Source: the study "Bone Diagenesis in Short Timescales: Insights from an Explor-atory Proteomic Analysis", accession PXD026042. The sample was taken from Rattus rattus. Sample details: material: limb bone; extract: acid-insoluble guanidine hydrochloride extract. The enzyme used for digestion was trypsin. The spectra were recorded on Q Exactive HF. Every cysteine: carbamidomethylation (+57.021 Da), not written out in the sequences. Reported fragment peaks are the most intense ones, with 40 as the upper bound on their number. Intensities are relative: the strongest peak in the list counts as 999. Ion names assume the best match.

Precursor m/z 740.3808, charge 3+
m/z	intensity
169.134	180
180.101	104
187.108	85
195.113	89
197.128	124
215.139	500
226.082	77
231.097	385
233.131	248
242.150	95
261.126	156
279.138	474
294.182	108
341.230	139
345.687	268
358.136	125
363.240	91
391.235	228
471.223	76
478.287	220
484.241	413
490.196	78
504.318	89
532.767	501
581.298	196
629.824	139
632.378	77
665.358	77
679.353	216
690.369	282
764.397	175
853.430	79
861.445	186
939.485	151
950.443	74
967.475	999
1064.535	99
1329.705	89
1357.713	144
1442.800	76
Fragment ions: y2 +M(+15.99)L 279.14 | b3 +AIR 341.23 | b4 +H 478.29 | b6 +PD 690.37 | b6^2 345.69 | b7 +Y 853.43 | b8 +N 967.48 | b8^2 484.24 | b9 +P 1064.54 | b9^2 532.77 | b10^2 +P 581.30 | b11^2 +P 629.82 | b12 +V 1357.71 | b12^2 679.35 | y2-64 215.14 | y2-18 261.13 | b8-17 950.44 | a8 939.49 | a12 1329.71 | int PV-28 169.13 | int PP 195.11 | int PV 197.13 | int IQ 242.15 | int PPV 294.18 | int QND 358.14 | int PPPV 391.24 | int IQND 471.22 | int PDYN 490.20 | int PPPVI 504.32 | int PPPVIQ 632.38
Sequences that fit:
* AIRHPDYNPPPVIQNDIM(+15.99)L (firm, 99%)
Modifications: oxidation on M18; Mass error: +0.0 ppm; Intensity explained: 81%; Bonds covered: 10 of 18; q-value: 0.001